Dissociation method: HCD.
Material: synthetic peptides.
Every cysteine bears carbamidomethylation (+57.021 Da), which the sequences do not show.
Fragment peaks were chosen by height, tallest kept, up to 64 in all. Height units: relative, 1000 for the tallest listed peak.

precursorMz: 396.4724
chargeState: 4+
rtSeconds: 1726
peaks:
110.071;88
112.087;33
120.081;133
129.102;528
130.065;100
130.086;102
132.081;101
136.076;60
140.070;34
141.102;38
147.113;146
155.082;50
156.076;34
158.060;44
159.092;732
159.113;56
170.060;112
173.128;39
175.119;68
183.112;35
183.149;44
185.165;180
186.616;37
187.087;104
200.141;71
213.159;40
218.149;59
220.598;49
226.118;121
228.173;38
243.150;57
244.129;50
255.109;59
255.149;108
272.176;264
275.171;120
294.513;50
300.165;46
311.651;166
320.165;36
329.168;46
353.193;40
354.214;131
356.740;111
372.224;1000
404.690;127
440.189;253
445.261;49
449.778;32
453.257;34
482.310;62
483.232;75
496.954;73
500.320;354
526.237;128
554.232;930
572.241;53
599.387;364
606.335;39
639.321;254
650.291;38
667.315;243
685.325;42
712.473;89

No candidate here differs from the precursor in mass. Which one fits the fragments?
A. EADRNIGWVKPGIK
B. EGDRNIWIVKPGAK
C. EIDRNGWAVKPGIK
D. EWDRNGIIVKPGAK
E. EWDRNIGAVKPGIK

B fits best. In terms of matched b and y ions, the counts are 2 for A, 13 for B, 6 for C, 10 for D and 4 for E.

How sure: 99%
Explained peaks: 372.224: y4 | 554.232: b5-H2O | 159.092: Imm-W | 129.102: y1-H2O | 599.387: y6 | 500.320: y5 | 440.189: b4-H2O | 667.315: b6-H2O | 185.165: int IV-CO | 147.113: y1 | 354.214: y4-H2O | 226.118: int PGA | 275.171: y3 | 356.740: y7^2 | 130.086: y1-NH3 | 712.473: y7 | 200.141: y2-H2O | 218.149: y2 | 572.241: b5 | 155.082: int PG | 220.598: b4-H2O^2 | 685.325: b6 | 213.159: int IV | 606.335: b10^2 | 228.173: int VK | 186.616: y4^2 | 112.087: Imm-R-NH3 | 449.778: y8^2